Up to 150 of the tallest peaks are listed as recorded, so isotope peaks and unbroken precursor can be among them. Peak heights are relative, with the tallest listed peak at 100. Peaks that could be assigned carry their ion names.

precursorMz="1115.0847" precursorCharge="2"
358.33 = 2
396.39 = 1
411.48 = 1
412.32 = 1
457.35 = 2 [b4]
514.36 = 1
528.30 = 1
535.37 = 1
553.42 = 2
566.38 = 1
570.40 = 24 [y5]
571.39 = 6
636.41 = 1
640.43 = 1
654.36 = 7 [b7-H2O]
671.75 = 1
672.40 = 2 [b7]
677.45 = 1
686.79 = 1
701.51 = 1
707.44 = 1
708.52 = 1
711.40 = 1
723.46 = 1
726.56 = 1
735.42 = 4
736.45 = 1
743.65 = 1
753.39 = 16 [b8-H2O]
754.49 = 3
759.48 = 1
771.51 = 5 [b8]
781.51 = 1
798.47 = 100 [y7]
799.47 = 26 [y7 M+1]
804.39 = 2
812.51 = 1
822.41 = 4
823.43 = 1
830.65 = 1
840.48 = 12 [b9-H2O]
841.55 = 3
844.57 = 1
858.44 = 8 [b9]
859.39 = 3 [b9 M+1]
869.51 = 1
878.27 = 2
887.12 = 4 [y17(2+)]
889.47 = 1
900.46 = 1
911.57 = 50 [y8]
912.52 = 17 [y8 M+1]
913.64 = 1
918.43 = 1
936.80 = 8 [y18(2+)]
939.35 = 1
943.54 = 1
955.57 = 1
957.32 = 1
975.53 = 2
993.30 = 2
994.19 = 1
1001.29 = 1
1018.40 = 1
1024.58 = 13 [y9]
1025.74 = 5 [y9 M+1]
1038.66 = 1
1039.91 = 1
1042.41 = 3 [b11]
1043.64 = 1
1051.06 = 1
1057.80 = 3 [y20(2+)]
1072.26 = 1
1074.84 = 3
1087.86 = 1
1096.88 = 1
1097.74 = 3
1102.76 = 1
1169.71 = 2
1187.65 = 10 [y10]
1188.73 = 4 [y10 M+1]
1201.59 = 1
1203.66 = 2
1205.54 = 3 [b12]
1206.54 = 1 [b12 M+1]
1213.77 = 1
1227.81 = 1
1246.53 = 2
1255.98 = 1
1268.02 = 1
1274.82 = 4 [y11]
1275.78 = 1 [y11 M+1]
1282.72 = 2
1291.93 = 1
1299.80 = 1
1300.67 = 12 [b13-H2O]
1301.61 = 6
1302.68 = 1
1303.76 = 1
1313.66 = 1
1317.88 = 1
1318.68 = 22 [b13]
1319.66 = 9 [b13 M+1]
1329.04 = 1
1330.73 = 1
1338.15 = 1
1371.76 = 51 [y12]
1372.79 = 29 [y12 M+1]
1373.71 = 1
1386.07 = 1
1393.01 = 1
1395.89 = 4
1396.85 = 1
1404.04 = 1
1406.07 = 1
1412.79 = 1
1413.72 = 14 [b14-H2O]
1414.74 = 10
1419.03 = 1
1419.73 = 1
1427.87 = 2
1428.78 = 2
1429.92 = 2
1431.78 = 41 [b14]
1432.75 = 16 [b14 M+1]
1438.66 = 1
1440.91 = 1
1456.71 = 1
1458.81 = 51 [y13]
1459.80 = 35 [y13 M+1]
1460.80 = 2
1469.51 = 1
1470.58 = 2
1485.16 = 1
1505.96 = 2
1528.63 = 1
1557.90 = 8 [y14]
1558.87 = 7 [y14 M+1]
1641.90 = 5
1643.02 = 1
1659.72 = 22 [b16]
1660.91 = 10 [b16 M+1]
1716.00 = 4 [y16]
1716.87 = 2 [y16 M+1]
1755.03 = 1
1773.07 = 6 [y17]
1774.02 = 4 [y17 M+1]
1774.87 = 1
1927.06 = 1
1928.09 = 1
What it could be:
#1 N(+0.98)EIVGGTVSPSYILPMPGLQR [confident]
Precursor error: +1.7 ppm
Explained intensity: 80%
Measured neutral mass: 2228.155 Da
Order taken from the database: E2-I3, G6-T7, P15-M16, P17-R21

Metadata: Species listed for the study: Bathymodiolus thermophilus and Bathymodiolus azoricus. The peptides result from digestion with trypsin. Fragment masses are of low resolution, good to about 0.5 m/z.